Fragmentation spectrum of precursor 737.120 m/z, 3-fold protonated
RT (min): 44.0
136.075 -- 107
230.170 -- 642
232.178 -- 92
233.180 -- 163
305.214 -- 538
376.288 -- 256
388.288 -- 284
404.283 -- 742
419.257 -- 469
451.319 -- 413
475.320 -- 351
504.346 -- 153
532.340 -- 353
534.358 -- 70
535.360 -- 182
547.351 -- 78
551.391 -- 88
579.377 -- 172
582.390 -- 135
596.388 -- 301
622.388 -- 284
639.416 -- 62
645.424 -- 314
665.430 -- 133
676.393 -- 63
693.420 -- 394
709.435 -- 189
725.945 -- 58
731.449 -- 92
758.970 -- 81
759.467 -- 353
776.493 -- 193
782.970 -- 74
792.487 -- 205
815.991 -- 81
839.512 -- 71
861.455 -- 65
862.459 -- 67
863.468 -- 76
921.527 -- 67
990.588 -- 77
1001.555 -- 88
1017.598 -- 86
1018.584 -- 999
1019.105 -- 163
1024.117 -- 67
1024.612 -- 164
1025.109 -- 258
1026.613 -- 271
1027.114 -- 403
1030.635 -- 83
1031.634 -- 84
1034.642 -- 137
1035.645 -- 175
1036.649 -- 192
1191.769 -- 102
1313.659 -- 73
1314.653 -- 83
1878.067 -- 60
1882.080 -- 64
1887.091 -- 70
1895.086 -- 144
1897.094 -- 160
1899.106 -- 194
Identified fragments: 451.319: y(1), 579.377: y(2), 693.420: y(3), 792.487: y(4), 921.527: y(5), 1018.584: y(6), 725.945: y(7) 2+, 782.970: y(8) 2+, 839.512: y(9) 2+, 419.257: b(1), 532.340: b(2), 645.424: b(3), 759.467: b(4), 1191.769: b(5), 596.388: b(5) 2+, 709.435: b(7) 2+, 758.970: b(8) 2+, 815.991: b(9) 2+, 676.393: y(3)-NH3, 1001.555: y(6)-NH3, 504.346: a(2), 731.449: parent-NH3 3+, 547.351: internal NK(+304.21), 305.214: tag ion
Putative IDs:
  (+304.21)-NILNK(+304.21)PEVNQK(+304.21) - 0.99
Molecular formula: C80[13C]21H172N20[15N]6O27
Theoretical neutral mass: 2208.3412 Da
Backbone bonds with an ion: 10 of 10
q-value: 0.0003
Source protein: Kinesin-like protein KIF11 (KIF11, P52732)
Protein's organism: Homo sapiens
Residues whose order the peaks leave open: none

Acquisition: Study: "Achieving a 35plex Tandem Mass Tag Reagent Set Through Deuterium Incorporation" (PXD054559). The sample was obtained from Homo sapiens. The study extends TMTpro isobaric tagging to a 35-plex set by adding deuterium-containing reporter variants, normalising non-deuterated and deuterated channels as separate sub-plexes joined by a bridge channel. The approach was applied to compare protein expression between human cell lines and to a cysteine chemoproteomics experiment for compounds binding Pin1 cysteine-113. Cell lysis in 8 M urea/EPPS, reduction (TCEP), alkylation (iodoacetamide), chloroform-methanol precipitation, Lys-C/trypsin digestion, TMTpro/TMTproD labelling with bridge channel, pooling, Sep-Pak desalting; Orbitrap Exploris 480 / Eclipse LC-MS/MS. Peptides were produced with trypsin as the protease. Peptides were fragmented with HCD.